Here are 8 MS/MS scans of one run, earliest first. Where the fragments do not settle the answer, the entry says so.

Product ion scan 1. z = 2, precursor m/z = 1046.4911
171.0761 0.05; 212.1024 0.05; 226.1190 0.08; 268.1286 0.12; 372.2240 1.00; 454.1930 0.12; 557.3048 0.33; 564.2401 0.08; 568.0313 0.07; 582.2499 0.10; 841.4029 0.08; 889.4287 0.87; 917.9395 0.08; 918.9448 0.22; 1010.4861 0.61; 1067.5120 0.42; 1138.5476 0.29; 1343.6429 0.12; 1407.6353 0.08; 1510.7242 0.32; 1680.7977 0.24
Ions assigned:
mz,ion
171.0761,int P[Oxidation]G
226.1190,int QP
268.1286,int GPP[Oxidation]
372.2240,y4
454.1930,int PP[Oxidation]GAD
557.3048,y6
564.2401,b7-H2O
582.2499,b7
889.4287,y20²⁺
917.9395,y21²⁺
1010.4861,y11
1067.5120,y12
1138.5476,y13
1510.7242,y17
1680.7977,y19
Best hit: GEAGPP[Oxidation]GPAGFAGPP[Oxidation]GADGQPGAK
Posterior probability: 0.35
Other possibilities: none
Neutral mass: 2090.968 Da

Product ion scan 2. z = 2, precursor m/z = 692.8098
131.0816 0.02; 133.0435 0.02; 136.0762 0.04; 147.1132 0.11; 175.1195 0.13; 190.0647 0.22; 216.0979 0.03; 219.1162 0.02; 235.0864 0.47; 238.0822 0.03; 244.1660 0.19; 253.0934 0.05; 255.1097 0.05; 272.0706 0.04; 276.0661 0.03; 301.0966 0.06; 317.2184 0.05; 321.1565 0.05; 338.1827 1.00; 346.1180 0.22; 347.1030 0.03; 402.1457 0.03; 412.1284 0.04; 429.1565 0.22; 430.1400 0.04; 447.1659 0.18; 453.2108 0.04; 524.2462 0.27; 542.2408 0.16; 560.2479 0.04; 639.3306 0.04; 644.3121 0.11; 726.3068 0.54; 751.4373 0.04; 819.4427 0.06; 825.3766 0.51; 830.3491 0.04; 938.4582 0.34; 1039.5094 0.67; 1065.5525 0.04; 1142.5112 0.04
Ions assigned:
mz,ion
133.0435,imm C(cam)
136.0762,imm Y
175.1195,y1
190.0647,a1
321.1565,y2-NH3
338.1827,y2
346.1180,b2
429.1565,b3-H2O
430.1400,b3-NH3
447.1659,b3
453.2108,y3
524.2462,y4
542.2408,b4-H2O
560.2479,b4
726.3068,y6
825.3766,y7
938.4582,y8
1039.5094,y9
Best hit: [Carbamidomethyl]-C[Carbamidomethyl]QTLVSDADYR
Posterior probability: 0.70
Other possibilities: none
Neutral mass: 1383.605 Da

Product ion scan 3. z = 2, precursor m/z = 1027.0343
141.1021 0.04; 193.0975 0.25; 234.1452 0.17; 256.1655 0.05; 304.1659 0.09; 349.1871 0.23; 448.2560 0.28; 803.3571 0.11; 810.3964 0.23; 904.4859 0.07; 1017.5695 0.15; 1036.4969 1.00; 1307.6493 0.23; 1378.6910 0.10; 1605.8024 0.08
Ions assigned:
mz,ion
193.0975,a1
234.1452,y2
349.1871,b2
448.2560,b3
810.3964,y7
904.4859,b8
1017.5695,b9
1036.4969,y9
1307.6493,y12
1378.6910,y13
1605.8024,y15
Best hit: [Carbamidomethyl]-YKVLNASAIPEGQYIDSK
Posterior probability: 0.35
Other possibilities: none
Neutral mass: 2052.054 Da

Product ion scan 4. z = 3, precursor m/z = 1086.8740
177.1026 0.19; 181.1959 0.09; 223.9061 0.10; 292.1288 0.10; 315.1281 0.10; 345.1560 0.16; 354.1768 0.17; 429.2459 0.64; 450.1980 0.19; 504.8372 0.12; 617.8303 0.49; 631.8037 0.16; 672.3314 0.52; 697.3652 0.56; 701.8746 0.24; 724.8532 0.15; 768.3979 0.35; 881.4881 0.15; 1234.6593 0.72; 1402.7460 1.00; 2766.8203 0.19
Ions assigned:
mz,ion
177.1026,a1
292.1288,b2
345.1560,b3-H2O
354.1768,int PQQ
429.2459,y4
450.1980,b4
617.8303,y12²⁺
631.8037,b12²⁺
672.3314,b13-H2O²⁺
697.3652,y7
701.8746,y14²⁺
724.8532,b14²⁺
768.3979,y8
881.4881,y9
1234.6593,y12
1402.7460,y14
Best hit: [Carbamidomethyl]-FSASSTVSSHITVSSSAYPAPQQLAGPNPGQK
Posterior probability: 0.40
Other possibilities: none
Neutral mass: 3257.600 Da

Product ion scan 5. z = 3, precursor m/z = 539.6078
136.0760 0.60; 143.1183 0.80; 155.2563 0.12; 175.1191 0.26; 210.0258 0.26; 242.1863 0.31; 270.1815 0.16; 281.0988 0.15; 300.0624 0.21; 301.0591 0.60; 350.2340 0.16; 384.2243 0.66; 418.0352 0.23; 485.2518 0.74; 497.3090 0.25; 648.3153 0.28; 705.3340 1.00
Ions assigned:
mz,ion
136.0760,imm Y
143.1183,a1
175.1191,y1
242.1863,a2
270.1815,b2
384.2243,b3
485.2518,y3
497.3090,b4
648.3153,y4
705.3340,y5
Best hit: [Carbamidomethyl]-IVNLTENAGYYFR
Posterior probability: 0.75
Other possibilities: none
Neutral mass: 1615.802 Da

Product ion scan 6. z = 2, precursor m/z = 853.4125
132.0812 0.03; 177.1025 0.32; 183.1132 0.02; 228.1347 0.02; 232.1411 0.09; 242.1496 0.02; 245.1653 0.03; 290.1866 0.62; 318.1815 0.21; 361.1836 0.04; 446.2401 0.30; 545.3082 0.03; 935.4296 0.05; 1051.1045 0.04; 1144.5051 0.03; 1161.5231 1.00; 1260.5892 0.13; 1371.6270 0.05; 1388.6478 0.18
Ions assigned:
mz,ion
177.1025,a1
228.1347,int QV
232.1411,y2
242.1496,int IQ
290.1866,a2
318.1815,b2
361.1836,y3
446.2401,b3
545.3082,b4
935.4296,y8
1144.5051,y10-NH3
1161.5231,y10
1260.5892,y11
1371.6270,y12-NH3
1388.6478,y12
Best hit: [Carbamidomethyl]-FIQVPENMSIEEGR
Posterior probability: 0.35
Other possibilities: none
Neutral mass: 1704.810 Da

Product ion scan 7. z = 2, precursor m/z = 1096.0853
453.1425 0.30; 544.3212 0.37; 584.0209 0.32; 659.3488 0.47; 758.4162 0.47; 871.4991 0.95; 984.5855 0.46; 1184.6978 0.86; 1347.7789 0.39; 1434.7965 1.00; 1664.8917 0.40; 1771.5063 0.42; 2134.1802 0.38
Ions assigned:
mz,ion
544.3212,y4
659.3488,y5
758.4162,y6
871.4991,y7
984.5855,y8
1184.6978,y10
1434.7965,y12
1664.8917,y14
Best hit: AIIDNTESYSLLIVDK[Formyl]VNR
Posterior probability: 0.90
Other possibilities: none
Modifications: formylation on K16
Neutral mass: 2190.156 Da

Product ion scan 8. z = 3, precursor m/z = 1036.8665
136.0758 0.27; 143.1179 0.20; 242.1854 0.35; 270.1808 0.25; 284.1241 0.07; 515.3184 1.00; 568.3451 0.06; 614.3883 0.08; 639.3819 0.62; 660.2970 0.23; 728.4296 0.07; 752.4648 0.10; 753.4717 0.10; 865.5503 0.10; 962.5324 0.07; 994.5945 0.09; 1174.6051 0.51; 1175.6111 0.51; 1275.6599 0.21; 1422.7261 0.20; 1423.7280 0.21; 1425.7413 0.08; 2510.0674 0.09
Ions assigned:
mz,ion
136.0758,imm Y
143.1179,a1
242.1854,a2
270.1808,b2
284.1241,int PDA
515.3184,y5
568.3451,b5
614.3883,y6
639.3819,b6
660.2970,int PDAYNV
728.4296,y7
752.4648,b7
865.5503,b8
962.5324,y9
994.5945,b9
1174.6051,y11
1175.6111,y11 13C
1275.6599,y12
1422.7261,y13
1423.7280,y13 13C
Best hit: [Carbamidomethyl]-LVIANALIEDEGEYVFTPDAYNVPLSAK
Posterior probability: 0.40
Other possibilities: none
Neutral mass: 3107.578 Da

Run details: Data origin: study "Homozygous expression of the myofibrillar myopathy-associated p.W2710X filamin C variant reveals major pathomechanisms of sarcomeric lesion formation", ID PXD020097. The analysed material came from Mus musculus. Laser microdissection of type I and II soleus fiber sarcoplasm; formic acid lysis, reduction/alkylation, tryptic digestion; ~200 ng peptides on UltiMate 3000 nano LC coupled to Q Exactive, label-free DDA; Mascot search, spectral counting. Experimental condition: material: soleus muscle fiber sarcoplasm, laser-microdissected; extract: tryptic digest. Digestion enzyme: trypsin. Instrument for these spectra: Q Exactive.